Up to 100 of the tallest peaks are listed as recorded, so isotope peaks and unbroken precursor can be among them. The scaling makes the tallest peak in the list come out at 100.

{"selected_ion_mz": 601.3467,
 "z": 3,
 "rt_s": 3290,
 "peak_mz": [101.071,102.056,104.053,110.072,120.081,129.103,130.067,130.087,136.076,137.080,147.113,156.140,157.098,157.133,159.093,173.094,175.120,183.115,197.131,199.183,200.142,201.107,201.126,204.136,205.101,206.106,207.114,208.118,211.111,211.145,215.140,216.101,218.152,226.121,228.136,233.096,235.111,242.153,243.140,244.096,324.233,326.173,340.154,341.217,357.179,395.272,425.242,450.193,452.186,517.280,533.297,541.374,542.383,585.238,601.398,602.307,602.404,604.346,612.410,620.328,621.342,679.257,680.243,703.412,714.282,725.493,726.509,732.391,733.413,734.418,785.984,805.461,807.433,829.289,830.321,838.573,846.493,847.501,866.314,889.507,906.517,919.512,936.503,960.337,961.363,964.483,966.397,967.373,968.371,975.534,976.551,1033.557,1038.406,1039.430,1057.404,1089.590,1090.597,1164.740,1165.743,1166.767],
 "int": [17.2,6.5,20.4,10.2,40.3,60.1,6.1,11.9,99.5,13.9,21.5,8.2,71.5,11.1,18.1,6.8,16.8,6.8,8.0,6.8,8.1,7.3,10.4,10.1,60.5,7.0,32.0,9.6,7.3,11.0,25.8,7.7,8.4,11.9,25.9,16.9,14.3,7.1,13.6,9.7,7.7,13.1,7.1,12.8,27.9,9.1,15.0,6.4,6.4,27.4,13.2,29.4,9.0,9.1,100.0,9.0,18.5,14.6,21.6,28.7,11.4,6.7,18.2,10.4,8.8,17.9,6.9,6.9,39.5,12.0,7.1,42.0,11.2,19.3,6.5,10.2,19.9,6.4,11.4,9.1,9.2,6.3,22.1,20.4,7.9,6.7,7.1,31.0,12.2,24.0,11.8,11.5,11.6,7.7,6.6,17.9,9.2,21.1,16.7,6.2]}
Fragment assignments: 147.113 y1 +K | 218.152 y2 +A | 541.374 y5 +PLL | 612.410 y6 +A | 725.493 y7 +I | 838.573 y8 +I | 1164.740 y11 +PTQ | 233.096 b2 +TM | 129.103 y1-H2O | 130.087 y1-NH3 | 200.142 y2-H2O | 201.126 y2-NH3 | 205.101 a2 | 101.071 Q immonium | 104.053 M immonium | 136.076 Y immonium | 137.080 Y immonium isotope | 206.106 a2 isotope | 1165.743 y11 isotope
Plausible peptides:
#1 TMYNKPTQIIAPLLAK (near certain, 98%)
Chemical formula: C83H140N20O22S; Mass error: +0.6 ppm; Cleavages seen: 8 of 15; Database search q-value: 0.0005; From protein: Monoglyceride lipase (YJU3, P28321); Position in protein: 158-173; Cleavage: one end was not made by the enzyme

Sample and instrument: Species of origin: Saccharomyces cerevisiae. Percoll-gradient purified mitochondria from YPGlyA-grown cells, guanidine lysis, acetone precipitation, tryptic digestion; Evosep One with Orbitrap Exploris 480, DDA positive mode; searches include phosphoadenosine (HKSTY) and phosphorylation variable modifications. Conditions of this sample: material: mitochondria; method: Orbitrap Exploris 480, DDA positive mode. The proteins had been digested by trypsin.